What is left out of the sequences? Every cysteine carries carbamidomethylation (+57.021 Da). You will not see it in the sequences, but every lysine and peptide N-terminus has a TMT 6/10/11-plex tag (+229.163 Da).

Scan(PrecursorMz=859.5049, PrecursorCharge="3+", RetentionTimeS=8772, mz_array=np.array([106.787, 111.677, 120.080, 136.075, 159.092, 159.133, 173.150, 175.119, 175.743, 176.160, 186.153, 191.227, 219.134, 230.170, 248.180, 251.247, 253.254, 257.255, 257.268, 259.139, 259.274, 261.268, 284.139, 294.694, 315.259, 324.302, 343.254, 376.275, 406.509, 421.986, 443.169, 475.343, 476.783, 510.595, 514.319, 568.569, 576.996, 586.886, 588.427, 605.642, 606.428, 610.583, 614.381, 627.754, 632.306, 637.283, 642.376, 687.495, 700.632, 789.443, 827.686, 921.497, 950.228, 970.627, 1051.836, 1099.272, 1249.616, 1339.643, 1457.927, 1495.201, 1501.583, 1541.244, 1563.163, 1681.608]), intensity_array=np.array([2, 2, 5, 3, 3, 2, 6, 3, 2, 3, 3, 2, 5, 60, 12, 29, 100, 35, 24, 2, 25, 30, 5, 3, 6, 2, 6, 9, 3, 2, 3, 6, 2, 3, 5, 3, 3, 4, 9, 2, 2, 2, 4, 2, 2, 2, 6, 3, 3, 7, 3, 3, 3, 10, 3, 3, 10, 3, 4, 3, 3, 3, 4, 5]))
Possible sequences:
* LGNQFMQSNKPWVLVK: secure
Theoretical neutral mass: 2575.4917 Da; Share of listed intensity explained: 28%; Bonds covered: 10 of 15; Stretches of unproven order: G2-N3, M6-N9, P11-W12
Assignments: imm. F (120.080); imm. W (159.092); cleaved tag (230.170); a1 (315.259); b1 (343.254); y1 (376.275); y2 (475.343); b3 (514.319); y3 (588.427); a4 (614.381); b4 (642.376); y4 (687.495); b5 (789.443); y6 (970.627); b9 (1249.616)

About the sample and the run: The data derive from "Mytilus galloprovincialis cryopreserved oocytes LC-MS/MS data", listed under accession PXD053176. The sample comes from Mytilus galloprovincialis. Experimental condition: material: oocytes; multiplexed conditions: seawater control, DMSO 1.5 M, ethylene glycol 1.5 M, each cryoprotectant with flash freezing or monitored slow freezing; fraction: 8. Peptides were produced with trypsin as the protease. Measured on LTQ Orbitrap Elite.